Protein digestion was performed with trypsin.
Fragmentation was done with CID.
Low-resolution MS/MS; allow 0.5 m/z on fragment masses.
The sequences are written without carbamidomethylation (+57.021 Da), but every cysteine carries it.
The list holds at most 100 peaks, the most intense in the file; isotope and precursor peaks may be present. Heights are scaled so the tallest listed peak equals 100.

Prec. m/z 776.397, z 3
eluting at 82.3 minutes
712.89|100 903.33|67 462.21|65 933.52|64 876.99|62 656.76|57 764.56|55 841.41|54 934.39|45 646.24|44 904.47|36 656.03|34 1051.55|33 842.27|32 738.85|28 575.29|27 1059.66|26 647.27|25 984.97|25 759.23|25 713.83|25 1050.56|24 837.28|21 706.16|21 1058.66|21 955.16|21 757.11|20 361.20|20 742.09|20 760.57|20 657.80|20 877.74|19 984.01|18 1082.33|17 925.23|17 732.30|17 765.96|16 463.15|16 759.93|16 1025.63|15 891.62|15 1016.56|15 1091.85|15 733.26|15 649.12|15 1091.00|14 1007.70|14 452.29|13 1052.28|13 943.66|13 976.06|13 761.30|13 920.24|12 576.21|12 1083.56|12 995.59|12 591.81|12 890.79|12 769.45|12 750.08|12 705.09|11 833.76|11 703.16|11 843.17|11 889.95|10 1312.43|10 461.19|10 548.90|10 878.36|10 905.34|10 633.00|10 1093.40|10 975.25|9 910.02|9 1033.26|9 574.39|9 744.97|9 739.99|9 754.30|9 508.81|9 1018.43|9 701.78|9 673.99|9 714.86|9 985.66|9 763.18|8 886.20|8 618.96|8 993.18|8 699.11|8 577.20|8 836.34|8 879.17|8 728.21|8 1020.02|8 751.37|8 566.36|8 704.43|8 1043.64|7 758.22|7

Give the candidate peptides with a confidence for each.
NPPTHPPYFEMIQEAITTLK
How sure: near certain

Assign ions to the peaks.
y3 (361.20); y4 (462.21); y4 isotope (463.15); y10^2 (574.39); y5 (575.29); y5 isotope (576.21); y6 (646.24); b11^2 (656.76); b14^2 (841.41); b15^2 (876.99); y8 (903.33); y8 isotope (904.47); b16^2 (933.52); b17^2 (984.01); y9 (1016.56); b9 (1051.55); y18^2 (1058.66); b19^2 (1091.00)